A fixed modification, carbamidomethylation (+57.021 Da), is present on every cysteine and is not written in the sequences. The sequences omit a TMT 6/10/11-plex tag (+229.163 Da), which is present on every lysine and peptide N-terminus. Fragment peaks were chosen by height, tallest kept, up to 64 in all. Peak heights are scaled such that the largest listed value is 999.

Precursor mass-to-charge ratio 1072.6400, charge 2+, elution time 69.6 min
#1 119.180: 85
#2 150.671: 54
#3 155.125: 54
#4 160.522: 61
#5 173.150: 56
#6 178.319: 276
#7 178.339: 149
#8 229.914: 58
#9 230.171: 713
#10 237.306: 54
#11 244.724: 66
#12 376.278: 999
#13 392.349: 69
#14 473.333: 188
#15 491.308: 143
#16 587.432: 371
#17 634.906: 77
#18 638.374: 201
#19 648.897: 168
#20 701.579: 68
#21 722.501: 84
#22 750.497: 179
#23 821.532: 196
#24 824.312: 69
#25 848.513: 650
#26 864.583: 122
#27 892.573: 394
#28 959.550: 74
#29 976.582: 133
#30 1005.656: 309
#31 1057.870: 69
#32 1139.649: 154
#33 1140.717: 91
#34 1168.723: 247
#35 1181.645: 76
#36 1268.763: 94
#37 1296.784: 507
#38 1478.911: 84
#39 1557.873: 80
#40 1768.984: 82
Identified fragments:
- 376.278: y1
- 491.308: y2
- 638.374: y3
- 848.513: y5
- 976.582: y6
- 1139.649: y7
- 1557.873: y11
- 587.432: b1
- 750.497: b2
- 821.532: b3
- 892.573: b4
- 1005.656: b5
- 1168.723: b6
- 1296.784: b7
- 648.897: b7 2+
- 959.550: y6-NH3
- 722.501: a2
- 864.583: a4
- 230.171: intact tag
Candidates:
1) KYAALYQPLFDK, secure
Matched intensity: 75%; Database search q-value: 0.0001; Organism: Homo sapiens; Neutral mass: 2143.265 Da

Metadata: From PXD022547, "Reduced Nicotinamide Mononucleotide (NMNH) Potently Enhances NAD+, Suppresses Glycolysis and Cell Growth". Species sampled: Homo sapiens. Conditions of this sample: material: cultured cells. For digestion, trypsin was used. Data were collected with HCD fragmentation on Orbitrap Fusion Lumos.